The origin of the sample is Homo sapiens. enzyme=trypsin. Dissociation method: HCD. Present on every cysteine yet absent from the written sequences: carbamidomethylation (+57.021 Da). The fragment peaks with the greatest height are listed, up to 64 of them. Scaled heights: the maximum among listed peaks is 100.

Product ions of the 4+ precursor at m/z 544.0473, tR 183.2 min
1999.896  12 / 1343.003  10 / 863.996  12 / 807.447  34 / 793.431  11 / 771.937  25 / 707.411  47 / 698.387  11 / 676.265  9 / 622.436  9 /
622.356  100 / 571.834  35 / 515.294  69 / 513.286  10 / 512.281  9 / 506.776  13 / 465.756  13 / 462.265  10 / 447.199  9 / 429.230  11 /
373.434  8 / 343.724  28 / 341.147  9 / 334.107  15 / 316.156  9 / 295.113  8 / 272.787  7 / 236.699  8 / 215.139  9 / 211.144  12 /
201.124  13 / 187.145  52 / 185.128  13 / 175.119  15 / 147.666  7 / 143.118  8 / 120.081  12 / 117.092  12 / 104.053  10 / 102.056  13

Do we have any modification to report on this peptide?
Nope.

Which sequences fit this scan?
MSDILAEGITIVEDINKRR (confidence 99%)

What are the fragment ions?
{"102.056": "immonium E", "104.053": "immonium M", "175.119": "y1", "185.128": "int. LA", "187.145": "int. IT-CO", "215.139": "int. IT", "334.107": "b3", "343.724": "y5 2+", "465.756": "y7 2+", "506.776": "y8-NH3 2+", "515.294": "y8 2+", "571.834": "y9 2+", "622.356": "y10 2+", "707.411": "y12 2+", "771.937": "y13 2+", "807.447": "y14 2+", "863.996": "y15 2+"}

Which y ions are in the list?
y1, y5, y7, y8, y9, y10, y12, y13, y14 and y15.

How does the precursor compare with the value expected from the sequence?
The mass error is +1.3 ppm, as the calculated m/z is 544.0466.

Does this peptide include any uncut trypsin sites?
2, after K17 and R18.

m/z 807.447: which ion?
m/z 807.447 is identified as y14 2+, representing the last 14 residues (AEGITIVEDINKRR), charge 2+.